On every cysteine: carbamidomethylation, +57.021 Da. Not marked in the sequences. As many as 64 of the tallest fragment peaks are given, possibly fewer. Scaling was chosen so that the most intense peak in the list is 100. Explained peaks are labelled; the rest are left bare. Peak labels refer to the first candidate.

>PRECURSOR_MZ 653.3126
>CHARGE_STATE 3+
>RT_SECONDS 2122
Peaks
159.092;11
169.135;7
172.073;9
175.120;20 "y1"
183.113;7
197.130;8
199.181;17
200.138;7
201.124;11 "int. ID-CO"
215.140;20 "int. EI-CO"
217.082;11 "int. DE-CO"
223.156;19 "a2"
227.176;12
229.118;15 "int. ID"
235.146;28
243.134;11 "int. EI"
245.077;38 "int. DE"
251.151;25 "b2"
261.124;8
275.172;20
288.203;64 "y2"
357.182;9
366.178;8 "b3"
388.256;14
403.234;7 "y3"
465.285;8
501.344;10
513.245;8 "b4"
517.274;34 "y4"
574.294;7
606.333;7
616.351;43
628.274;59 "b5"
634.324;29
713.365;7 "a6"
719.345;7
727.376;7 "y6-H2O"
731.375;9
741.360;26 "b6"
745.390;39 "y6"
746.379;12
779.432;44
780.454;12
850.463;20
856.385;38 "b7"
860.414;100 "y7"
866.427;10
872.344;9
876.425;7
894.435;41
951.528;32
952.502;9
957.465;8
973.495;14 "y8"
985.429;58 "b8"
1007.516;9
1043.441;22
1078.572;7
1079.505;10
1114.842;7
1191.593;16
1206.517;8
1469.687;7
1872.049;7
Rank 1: HIDFDIDEIDEVNDLR (99%)
Chemical formula: C84H128N22O32; Theoretical neutral mass: 1956.9065 Da; Precursor error: +4.8 ppm; Measured neutral mass: 1956.916 Da; Order not fixed by the main ion series: H1-I2, E11-V12
Likely also present: KVNYEPYLTAYDLIGAK [z=3] - y3 275.172, y4 388.256, y5 501.344, b5 634.324, b6 731.375, y7 779.432, b7 894.435

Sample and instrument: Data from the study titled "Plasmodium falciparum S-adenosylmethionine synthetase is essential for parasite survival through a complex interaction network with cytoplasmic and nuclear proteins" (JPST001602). Conditions of this sample: organism: Plasmodium falciparum; strain: NF54; extract: streptavidin pull-down of biotinylated proteins; method: nanoLC-MS/MS Orbitrap Exploris 480 DDA positive mode. Digestion of the proteins employed trypsin. Fragmented by HCD.